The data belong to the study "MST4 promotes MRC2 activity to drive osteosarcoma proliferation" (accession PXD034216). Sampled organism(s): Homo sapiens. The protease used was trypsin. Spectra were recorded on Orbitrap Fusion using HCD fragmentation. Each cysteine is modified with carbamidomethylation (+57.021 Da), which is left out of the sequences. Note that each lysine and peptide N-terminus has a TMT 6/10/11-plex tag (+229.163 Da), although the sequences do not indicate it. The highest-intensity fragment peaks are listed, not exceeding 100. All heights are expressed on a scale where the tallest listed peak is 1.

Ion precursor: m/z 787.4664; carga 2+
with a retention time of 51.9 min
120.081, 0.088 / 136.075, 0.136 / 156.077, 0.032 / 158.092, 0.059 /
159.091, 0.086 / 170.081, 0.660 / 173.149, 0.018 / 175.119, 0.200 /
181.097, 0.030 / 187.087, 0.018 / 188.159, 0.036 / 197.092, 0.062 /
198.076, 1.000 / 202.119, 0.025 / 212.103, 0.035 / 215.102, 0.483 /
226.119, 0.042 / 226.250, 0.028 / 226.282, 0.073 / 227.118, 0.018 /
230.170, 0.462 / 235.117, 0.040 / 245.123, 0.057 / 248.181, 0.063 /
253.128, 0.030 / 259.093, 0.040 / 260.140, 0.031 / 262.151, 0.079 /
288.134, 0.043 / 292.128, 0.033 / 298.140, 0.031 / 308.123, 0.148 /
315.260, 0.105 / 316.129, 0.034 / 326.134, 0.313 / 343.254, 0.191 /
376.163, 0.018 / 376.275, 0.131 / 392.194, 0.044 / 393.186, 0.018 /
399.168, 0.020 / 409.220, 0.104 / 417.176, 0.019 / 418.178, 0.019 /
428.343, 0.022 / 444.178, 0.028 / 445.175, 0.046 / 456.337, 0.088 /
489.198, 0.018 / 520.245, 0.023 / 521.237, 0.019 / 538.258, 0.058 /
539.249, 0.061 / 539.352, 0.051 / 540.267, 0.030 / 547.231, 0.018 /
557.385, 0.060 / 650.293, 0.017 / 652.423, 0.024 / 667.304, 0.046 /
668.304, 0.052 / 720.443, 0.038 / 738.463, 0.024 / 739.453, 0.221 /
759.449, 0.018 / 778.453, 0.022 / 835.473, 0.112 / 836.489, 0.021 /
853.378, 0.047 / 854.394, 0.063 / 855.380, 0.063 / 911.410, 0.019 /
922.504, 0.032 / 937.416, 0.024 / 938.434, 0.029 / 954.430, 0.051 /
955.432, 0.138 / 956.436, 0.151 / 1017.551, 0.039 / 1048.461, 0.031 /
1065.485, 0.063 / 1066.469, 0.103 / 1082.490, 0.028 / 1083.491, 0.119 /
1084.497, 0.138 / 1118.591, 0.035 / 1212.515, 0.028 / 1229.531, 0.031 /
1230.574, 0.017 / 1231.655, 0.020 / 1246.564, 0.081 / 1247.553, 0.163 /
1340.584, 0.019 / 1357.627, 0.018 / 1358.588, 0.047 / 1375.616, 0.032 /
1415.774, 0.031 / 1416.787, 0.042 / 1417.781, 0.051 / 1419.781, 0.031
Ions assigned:
y1+ +K 376.275
y3+ +LY 652.423
y4+ +S 739.453
y6+ +YN[Deamidated] 1017.551
y7+ +T 1118.591
b1+ +L 343.254
b2+ +L 456.337
b3+ +T 557.385
b4+ +Y 720.443
b5+ +N[Deamidated] 835.473
b6+ +S 922.504
a1+ 315.260
a2+ 428.343
p-H2O++ 778.453
Y immonium 136.075
whole tag 230.170
Peptide call: LLTYN[Deamidated]SLYK [more likely than not]
Neutral mass: 1572.918 Da